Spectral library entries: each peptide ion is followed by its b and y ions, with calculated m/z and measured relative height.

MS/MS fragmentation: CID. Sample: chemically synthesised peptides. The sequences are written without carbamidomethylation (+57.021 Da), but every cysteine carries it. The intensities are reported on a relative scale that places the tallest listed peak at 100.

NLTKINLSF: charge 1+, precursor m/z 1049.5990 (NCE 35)
329.182/5 [b3] 366.202/1 [y3] 457.277/13 [b4] 480.245/2 [y4] 570.361/84 [b5]
593.329/4 [y5] 684.404/38 [b6] 721.424/28 [y6] 797.488/97 [b7] 822.472/32 [y7]
884.520/100 [b8] 935.556/5 [y8]

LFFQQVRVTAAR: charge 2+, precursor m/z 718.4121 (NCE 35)
246.156/7 [y2] 261.160/30 [b2] 317.193/20 [y3] 337.209/1 [y6^2+] 408.228/10 [b3]
418.241/39 [y4] 460.261/10 [b7^2+] 517.309/62 [y5] 536.287/21 [b4] 560.319/22 [b9^2+]
588.336/44 [y10^2+] 631.356/23 [b11^2+] 661.870/36 [y11^2+] 664.345/62 [b5] 673.410/39 [y6]
763.414/12 [b6] 772.479/4 [y7] 900.537/3 [y8] 919.515/34 [b7] 1018.583/37 [b8]
1028.596/2 [y9] 1119.631/31 [b9] 1175.664/5 [y10] 1190.668/27 [b10] 1261.705/100 [b11]
1322.733/1 [y11]

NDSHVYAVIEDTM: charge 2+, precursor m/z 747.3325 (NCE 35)
230.077/1 [b2] 251.106/4 [y2] 317.109/1 [b3] 366.133/4 [y3] 394.172/1 [b7^2+]
443.706/1 [b8^2+] 454.168/1 [b4] 495.176/12 [y4] 500.248/2 [b9^2+] 553.237/3 [b5]
564.770/2 [b10^2+] 589.282/1 [y10^2+] 608.260/38 [y5] 622.283/7 [b11^2+] 672.807/100 [b12^2+]
690.311/1 [y12^2+] 707.328/7 [y6] 716.300/11 [b6] 778.365/3 [y7] 787.337/9 [b7]
886.405/69 [b8] 941.428/2 [y8] 999.489/49 [b9] 1040.497/1 [y9] 1128.532/17 [b10]
1177.556/1 [y10] 1243.559/10 [b11] 1264.588/1 [y11] 1344.607/2 [b12] 1379.615/1 [y12]

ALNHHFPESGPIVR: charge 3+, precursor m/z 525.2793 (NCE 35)
175.119/4 [y1] 185.128/6 [b2] 194.139/1 [y3^2+] 242.666/4 [y4^2+] 271.176/1 [y5^2+]
274.187/2 [y2] 287.148/4 [b5^2+] 299.171/2 [b3] 314.692/2 [y6^2+] 360.682/46 [b6^2+]
379.214/1 [y7^2+] 387.271/2 [y3] 409.209/6 [b7^2+] 427.740/54 [y8^2+] 436.230/3 [b4]
473.730/12 [b8^2+] 484.324/12 [y4] 501.274/19 [y9^2+] 541.346/4 [y5] 545.757/9 [b10^2+]
569.804/4 [y10^2+] 573.289/33 [b5] 594.283/2 [b11^2+] 628.378/17 [y6] 638.333/9 [y11^2+]
650.825/3 [b12^2+] 695.355/16 [y12^2+] 700.359/5 [b13^2+] 720.358/100 [b6] 751.897/3 [y13^2+]
757.420/7 [y7] 817.410/1 [b7] 854.473/18 [y8] 946.453/1 [b8] 1001.541/2 [y9]
1090.506/1 [b10] 1138.600/1 [y10]

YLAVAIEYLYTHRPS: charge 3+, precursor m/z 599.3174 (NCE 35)
180.106/1 [y3^2+] 203.103/1 [y2] 277.155/11 [b2] 299.159/1 [y5^2+] 348.192/4 [b3]
359.204/1 [y3] 380.690/1 [y6^2+] 437.233/1 [y7^2+] 447.260/2 [b4] 496.263/1 [y4]
518.297/3 [b5] 518.764/3 [y8^2+] 583.285/2 [y9^2+] 597.310/1 [y5] 631.381/1 [b6]
639.828/6 [y10^2+] 675.346/13 [y11^2+] 719.374/1 [b12^2+] 724.880/23 [y12^2+] 760.374/100 [y6]
760.399/100 [y13^2+] 760.424/100 [b7] 797.425/1 [b13^2+] 816.941/10 [y14^2+] 845.951/1 [b14^2+]
873.458/1 [y7] 923.487/1 [b8] 1036.521/1 [y8] 1036.571/1 [b9] 1165.564/1 [y9]
1199.635/1 [b10] 1278.648/1 [y10] 1300.682/1 [b11]

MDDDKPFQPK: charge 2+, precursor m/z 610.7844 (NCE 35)
244.166/64 [y2] 247.075/13 [b2] 303.115/4 [b5^2+] 308.676/2 [y5^2+] 351.642/1 [b6^2+]
362.102/20 [b3] 372.224/15 [y3] 372.724/15 [y6^2+] 425.176/2 [b7^2+] 430.237/33 [y7^2+]
477.129/89 [b4] 487.751/100 [y8^2+] 489.205/8 [b8^2+] 519.293/11 [y4] 537.732/6 [b9^2+]
545.264/47 [y9^2+] 605.224/5 [b5] 616.345/45 [y5] 702.276/6 [b6] 744.440/70 [y6]
849.345/12 [b7] 859.467/34 [y7] 974.494/20 [y8] 977.403/73 [b8] 1074.456/5 [b9]
1089.521/14 [y9]